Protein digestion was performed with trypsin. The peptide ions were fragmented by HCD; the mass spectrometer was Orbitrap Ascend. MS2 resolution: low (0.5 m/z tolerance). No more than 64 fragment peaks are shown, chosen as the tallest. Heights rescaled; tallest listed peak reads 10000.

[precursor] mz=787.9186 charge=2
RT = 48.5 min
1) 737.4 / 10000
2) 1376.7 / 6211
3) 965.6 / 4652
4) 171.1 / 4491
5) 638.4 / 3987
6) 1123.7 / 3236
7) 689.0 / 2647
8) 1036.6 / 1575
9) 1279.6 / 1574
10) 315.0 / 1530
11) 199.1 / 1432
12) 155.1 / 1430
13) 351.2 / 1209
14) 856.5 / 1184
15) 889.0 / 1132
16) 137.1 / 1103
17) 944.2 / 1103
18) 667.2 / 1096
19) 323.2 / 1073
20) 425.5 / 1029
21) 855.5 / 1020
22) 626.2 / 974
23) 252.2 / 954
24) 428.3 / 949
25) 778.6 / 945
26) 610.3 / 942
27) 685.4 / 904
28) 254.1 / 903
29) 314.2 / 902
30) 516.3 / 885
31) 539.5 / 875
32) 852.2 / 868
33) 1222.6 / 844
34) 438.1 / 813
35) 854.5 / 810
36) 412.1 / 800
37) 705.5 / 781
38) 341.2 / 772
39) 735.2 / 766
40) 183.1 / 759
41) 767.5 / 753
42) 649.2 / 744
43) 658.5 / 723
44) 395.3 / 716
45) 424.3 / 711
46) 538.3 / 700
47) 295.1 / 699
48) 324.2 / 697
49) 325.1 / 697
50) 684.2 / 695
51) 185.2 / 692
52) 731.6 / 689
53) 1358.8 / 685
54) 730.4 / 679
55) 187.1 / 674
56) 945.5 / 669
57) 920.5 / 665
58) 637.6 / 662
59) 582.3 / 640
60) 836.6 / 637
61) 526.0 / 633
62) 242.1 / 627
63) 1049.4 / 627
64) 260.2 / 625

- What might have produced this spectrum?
  TPPGVSAPTEPLLC(+57.02)K(+8.01)
Probability: 99%

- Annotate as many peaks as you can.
  737.4 -> y14++, 1376.7 -> y13, 965.6 -> y8, 171.1 -> a2, 638.4 -> y5, 1123.7 -> y10, 689.0 -> y13++, 1036.6 -> y9, 1279.6 -> y12, 199.1 -> b2, 155.1 -> y1, 137.1 -> y1-H2O, 428.3 -> y3, 610.3 -> b7, 539.5 -> b6, 1222.6 -> y11, 767.5 -> y6, 424.3 -> a5, 325.1 -> a4, 1358.8 -> y13-H2O, 920.5 -> b10-NH3, 582.3 -> a7

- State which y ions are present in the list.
  y1, y3, y5, y6, y8, y9, y10, y11, y12, y13 and y14.

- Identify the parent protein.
  RNA-binding motif, single-stranded-interacting protein 1 (RBMS1, P29558), residues 208 to 222.

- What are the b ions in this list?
  b2, b6 and b7.